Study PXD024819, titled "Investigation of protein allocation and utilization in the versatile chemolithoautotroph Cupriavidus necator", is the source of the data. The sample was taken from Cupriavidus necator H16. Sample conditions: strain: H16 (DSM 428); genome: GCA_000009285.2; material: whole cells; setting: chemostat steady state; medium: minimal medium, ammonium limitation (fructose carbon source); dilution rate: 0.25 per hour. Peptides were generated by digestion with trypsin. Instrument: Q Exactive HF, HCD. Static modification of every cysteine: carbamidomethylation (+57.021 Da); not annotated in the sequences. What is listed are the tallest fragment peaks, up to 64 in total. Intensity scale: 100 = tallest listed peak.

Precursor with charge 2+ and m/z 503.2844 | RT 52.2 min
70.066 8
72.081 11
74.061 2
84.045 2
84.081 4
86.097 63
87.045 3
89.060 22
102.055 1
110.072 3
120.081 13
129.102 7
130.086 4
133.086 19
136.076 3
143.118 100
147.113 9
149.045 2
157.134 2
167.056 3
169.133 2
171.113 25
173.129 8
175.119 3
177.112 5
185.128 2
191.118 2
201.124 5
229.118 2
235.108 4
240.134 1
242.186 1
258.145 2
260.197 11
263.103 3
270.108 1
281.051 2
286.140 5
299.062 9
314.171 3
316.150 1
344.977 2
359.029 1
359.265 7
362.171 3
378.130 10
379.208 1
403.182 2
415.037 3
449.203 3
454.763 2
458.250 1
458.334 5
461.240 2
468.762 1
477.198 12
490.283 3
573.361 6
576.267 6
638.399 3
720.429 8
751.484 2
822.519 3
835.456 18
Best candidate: GLDFDVVLK
Estimated probability: 0.99
Theoretical neutral mass: 1004.5542 Da
Bonds covered: 7 of 8
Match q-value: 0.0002
Protein match: Homoserine dehydrogenase (thrA, Q0K9F8)
Protein's organism: Cupriavidus necator
Observed mass: 1004.554 Da
Identified fragments:
imm. V 72.081
imm. K-NH3 84.081
imm. L/I 86.097
imm. F 120.081
y1-H2O 129.102
y1-NH3 130.086
a2 143.118
y1 147.113
b2 171.113
int LD-CO 201.124
int LD 229.118
int DF-CO 235.108
y2-H2O 242.186
a3 258.145
y2 260.197
int DF 263.103
b3 286.140
int DVV 314.171
y3 359.265
int FDV 362.171
int DFD 378.130
y4 458.334
int FDVV 461.240
int DFDV 477.198
y5 573.361
y6 720.429
y7 835.456